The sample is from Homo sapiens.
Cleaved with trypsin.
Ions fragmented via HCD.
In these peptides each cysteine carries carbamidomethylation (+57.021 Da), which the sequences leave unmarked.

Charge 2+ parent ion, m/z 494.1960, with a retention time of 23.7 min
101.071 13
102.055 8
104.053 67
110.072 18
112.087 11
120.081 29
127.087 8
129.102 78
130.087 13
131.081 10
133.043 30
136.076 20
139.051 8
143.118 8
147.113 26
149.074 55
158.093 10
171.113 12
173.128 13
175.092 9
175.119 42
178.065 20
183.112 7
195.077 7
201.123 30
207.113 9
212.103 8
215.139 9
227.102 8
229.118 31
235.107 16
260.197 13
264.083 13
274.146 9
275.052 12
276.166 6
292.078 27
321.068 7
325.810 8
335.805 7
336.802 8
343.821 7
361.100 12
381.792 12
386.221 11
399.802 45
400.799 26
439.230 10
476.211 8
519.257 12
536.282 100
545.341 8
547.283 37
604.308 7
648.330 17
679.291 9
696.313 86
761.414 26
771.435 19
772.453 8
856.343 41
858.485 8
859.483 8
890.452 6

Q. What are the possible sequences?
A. MCCPYTR - confident, 99%

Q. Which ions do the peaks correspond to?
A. 175.12 y1; 276.17 y2; 439.23 y3; 536.28 y4; 696.31 y5; 856.34 y6; 292.08 b2; 158.09 y1-NH3; 519.26 y4-NH3; 679.29 y5-NH3; 264.08 a2; 104.05 Imm-M; 112.09 Imm-R-NH3; 133.04 Imm-C(cam); 136.08 Imm-Y

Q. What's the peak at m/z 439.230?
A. The signal at m/z 439.230 is annotated y3: the last 3 residues (YTR), charge 1+.